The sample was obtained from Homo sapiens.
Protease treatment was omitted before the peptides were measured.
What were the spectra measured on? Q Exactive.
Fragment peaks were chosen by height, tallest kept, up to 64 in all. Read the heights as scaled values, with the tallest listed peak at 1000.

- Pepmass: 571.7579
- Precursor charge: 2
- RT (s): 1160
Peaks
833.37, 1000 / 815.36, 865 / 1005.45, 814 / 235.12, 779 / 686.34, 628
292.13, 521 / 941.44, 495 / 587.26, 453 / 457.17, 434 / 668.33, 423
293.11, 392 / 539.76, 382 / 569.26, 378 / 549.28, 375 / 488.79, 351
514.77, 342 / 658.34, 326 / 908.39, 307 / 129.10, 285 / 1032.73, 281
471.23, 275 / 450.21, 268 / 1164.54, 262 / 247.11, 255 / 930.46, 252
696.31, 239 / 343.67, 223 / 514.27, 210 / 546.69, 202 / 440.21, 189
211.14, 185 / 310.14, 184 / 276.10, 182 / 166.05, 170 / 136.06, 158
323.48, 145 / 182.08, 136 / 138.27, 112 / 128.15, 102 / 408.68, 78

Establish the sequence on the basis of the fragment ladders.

The uncharged mass of the precursor at m/z 571.7579 (2+) is 1141.501 Da.

y series from the C-terminal end, starting value H2O + H+ (19.018):
y1 182.08: +163.06 = Y
y2 310.14: +128.06 = Q
y3 457.17: +147.03 = M(+15.99)
y(n) 908.39: +451.22 = a gap (residues unknown)
y(n) 1005.45: +97.06 = P
Between the last y ion and the whole peptide (MH+): 137.06 = H

The b series is read from the N-terminus and starts from a proton (1.007):
b2 235.12: +234.11 = a gap that may be A + Y, or F + S, or H + P (this step gives no order)
b4 450.21: +215.09 = a gap that may be N + T, or Q + S (this step gives no order)
b5 587.26: +137.05 = H
b6 686.34: +99.08 = V
b7 833.37: +147.03 = M(+15.99)
MH+ - H2O - last b ion: 291.13 = a gap that may be Q + Y (this step gives no order)

From these steps alone: HP{215.09}HVM(+15.99)QY.

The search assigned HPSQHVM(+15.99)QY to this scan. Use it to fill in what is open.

215.09 = SQ (calculated 215.091)
Calculated mass 1141.497 Da; observed 1141.501 Da.

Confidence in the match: 99%
Assigned peaks: 182.08 -> y1; 310.14 -> y2; 457.17 -> y3; 908.39 -> y7; 1005.45 -> y8; 235.12 -> b2; 450.21 -> b4; 587.26 -> b5; 686.34 -> b6; 343.67 -> b6++; 833.37 -> b7; 292.13 -> y2-H2O; 293.11 -> y2-NH3; 941.44 -> y8-CH4SO; 569.26 -> b5-H2O; 668.33 -> b6-H2O; 815.36 -> b7-H2O; 408.68 -> b7-NH3++; 658.34 -> a6; 247.11 -> internal-VM(+15.99); 276.10 -> internal-M(+15.99)Q; 549.28 -> internal-PSQHV; 696.31 -> internal-PSQHVM(+15.99)